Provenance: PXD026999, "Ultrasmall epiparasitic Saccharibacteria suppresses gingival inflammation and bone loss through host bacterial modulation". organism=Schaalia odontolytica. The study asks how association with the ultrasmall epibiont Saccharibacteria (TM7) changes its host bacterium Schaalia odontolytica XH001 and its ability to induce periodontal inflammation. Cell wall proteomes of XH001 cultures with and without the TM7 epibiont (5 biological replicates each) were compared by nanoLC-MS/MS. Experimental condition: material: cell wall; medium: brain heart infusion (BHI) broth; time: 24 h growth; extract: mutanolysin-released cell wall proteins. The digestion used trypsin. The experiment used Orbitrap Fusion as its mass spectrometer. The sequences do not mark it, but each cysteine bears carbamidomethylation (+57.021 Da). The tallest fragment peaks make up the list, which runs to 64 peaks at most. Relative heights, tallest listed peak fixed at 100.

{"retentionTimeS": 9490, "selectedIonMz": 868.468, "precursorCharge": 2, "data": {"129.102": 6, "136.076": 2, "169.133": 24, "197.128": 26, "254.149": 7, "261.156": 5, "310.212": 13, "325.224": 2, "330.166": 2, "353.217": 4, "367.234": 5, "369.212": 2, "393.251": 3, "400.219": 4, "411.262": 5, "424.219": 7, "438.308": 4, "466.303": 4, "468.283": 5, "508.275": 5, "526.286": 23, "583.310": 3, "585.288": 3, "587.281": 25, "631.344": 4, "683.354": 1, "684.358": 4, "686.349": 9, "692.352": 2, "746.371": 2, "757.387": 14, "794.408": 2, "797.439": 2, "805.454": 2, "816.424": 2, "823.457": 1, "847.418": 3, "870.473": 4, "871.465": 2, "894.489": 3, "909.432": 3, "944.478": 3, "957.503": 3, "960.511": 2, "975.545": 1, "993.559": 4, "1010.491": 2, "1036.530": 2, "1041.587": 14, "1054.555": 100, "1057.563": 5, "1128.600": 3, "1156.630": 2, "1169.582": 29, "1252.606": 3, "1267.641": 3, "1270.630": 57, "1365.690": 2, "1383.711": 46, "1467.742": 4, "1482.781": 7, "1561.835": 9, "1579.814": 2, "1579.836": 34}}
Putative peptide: GVPVLTDPSIAVYYNK
Match probability: 99%
PTMs: none | Theoretical neutral mass: 1734.9192 Da | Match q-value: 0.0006 | Residues the ladder does not order: G1-V2, N15-K16
Marked peaks: 129.102: a2, 136.076: imm. Y, 169.133: internal VP-28, 197.128: internal VP, 254.149: b3, 261.156: y2, 310.212: internal PVL, 325.224: a4, 330.166: internal LTD, 353.217: b4, 369.212: internal PSIA, 411.262: internal PVLT, 424.219: y3, 438.308: a5, 466.303: b5, 468.283: internal PSIAV, 526.286: internal PVLTD, 587.281: y4, 631.344: internal PSIAVY, 683.354: y12-18^2, 686.349: y5, 757.387: y6, 870.473: y7, 957.503: y8, 1054.555: y9, 1169.582: y10, 1270.630: y11, 1383.711: y12, 1482.781: y13, 1561.835: y14-18, 1579.836: y14